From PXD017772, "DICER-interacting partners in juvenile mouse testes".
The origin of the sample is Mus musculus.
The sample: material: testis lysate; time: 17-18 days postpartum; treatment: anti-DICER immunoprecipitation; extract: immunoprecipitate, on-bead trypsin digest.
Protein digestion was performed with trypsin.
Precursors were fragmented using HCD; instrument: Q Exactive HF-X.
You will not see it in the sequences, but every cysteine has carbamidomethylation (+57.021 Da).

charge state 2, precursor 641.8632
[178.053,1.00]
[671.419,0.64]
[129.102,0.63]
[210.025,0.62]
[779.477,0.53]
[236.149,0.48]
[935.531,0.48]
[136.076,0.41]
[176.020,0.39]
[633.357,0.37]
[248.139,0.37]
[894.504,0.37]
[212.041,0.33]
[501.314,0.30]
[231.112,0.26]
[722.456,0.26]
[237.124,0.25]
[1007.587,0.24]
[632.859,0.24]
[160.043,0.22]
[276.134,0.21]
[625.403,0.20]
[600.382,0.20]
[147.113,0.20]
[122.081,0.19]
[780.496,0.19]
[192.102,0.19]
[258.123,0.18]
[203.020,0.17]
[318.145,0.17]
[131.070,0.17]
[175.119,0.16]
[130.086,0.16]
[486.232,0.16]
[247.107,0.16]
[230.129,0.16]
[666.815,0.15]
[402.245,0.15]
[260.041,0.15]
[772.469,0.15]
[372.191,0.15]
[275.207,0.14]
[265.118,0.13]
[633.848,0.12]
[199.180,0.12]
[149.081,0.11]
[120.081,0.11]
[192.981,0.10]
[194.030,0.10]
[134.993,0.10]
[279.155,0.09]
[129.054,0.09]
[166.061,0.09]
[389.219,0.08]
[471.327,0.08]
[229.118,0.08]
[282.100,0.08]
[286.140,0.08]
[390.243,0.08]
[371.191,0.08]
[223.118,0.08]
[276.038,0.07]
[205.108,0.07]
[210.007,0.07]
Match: QFIDGPPGPVKK (prob. 99%)
Modified residues: none
Elemental formula: C60H95N15O16
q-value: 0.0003
Protein match: Rac GTPase-activating protein 1 (Racgap1, Q9WVM1)
Location: 190-201
Species: Mus musculus
Neutral mass: 1281.712 Da
Peak labels:
ion	m/z
immonium F	120.081
y1-H2O	129.102
y1-NH3	130.086
y1	147.113
a2	248.139
b2-H2O	258.123
y2	275.207
b2	276.134
internal IDG	286.140
b3-NH3	372.191
b3	389.219
y8++	390.243
y4	471.327
b4-H2O	486.232
y6	625.403
parent-H2O++	632.859
parent-H2O++ M+1	633.357
y7	722.456
y8	779.477
y9	894.504
y10	1007.587